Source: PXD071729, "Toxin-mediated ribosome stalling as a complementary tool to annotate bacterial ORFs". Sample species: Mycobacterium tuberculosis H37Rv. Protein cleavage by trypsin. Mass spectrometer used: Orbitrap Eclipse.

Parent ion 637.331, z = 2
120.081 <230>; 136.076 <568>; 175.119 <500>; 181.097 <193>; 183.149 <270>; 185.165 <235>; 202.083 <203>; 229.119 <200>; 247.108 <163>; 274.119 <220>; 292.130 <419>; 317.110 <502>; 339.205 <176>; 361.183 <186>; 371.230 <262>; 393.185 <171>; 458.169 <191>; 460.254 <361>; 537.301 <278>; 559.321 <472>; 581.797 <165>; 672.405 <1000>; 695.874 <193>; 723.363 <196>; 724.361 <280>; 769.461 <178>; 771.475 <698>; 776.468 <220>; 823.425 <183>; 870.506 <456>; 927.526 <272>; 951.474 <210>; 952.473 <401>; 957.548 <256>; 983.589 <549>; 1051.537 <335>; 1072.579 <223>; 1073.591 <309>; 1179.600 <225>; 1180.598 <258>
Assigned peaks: y1 +R at 175.12, y3 +AD at 361.18, y4 +V at 460.25, y5 +V at 559.32, y6 +L at 672.41, y7 +V at 771.48, y8 +W at 957.55, y9 +D at 1072.58, b2 +SN at 202.08, b3 +D at 317.11
Likeliest peptide: SNDWVLVVADR, 99%
Modified residues: none | Molecular formula: C56H88N16O18 | Matched intensity: 35% | Cleavages seen: 8 of 10 | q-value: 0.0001 | Order not fixed by the main ion series: S1-N2, A9-D10